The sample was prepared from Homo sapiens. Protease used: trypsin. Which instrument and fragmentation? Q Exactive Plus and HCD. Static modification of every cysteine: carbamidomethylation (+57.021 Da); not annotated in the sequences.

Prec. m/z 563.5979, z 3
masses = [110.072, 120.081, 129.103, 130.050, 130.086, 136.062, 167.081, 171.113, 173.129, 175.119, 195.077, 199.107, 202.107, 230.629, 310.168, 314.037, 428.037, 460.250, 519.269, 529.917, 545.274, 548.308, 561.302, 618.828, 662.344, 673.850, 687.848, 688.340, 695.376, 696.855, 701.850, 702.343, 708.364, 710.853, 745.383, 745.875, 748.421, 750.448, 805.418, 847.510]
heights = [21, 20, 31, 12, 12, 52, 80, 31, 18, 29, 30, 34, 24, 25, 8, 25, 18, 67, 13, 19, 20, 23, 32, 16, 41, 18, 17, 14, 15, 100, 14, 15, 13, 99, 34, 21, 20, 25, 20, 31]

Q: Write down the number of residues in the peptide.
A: Length: 14 residues.

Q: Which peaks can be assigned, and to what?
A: 120.081 -> Imm-F; 171.113 -> a2; 175.119 -> y1; 199.107 -> b2; 230.629 -> y4^2; 460.250 -> y4; 519.269 -> int. SFRQ; 529.917 -> y13^3; 561.302 -> y5; 618.828 -> y10^2; 662.344 -> y11^2; 696.855 -> y12-H3PO4^2; 708.364 -> y6; 745.383 -> y13-H3PO4^2; 805.418 -> y7

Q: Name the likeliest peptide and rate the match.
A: TPS(+79.97)SFRQPFTPTSR - 0.95